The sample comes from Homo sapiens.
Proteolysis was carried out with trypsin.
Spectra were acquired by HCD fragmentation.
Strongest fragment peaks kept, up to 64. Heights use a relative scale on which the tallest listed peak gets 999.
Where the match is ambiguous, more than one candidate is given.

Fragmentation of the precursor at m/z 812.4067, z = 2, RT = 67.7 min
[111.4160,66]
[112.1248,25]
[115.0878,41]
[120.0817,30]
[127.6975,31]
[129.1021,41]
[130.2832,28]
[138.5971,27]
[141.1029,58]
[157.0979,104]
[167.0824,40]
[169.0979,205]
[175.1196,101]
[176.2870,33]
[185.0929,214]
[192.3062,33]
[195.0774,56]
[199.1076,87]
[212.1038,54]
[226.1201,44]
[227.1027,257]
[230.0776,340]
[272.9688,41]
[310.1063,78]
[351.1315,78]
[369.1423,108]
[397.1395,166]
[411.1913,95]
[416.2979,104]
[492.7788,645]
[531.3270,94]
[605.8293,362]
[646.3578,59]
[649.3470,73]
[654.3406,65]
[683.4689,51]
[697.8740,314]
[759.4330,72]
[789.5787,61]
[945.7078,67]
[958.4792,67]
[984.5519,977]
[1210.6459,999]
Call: DNPSPEPQLDDIKR [confident, 99%]
PTMs: none
Elemental formula: C68H110N20O26
Explained intensity: 81%
Backbone bonds with an ion: 9 of 13
Protein: ELL-associated factor 1 (EAF1, Q96JC9)
Residues: 162-175
Precursor neutral mass: 1622.799 Da
Order taken from the database: D1-N2, P5-E6, P7-Q8, I12-K13
Identified fragments:
y1	175.1196
y3	416.2979
y4	531.3270
y5	646.3578
y6	759.4330
y8	984.5519
y8 2+	492.7788
y10	1210.6459
y10 2+	605.8293
y11 2+	649.3470
y12 2+	697.8740
b2	230.0776
b3-NH3	310.1063
b4-NH3	397.1395
int(PS-CO)	157.0979
int(PS-H2O)	167.0824
int(PS)	185.0929
int(PE-CO)	199.1076
int(NP)	212.1038
int(PQ)	226.1201
int(PE)	227.1027
int(PSPE)	411.1913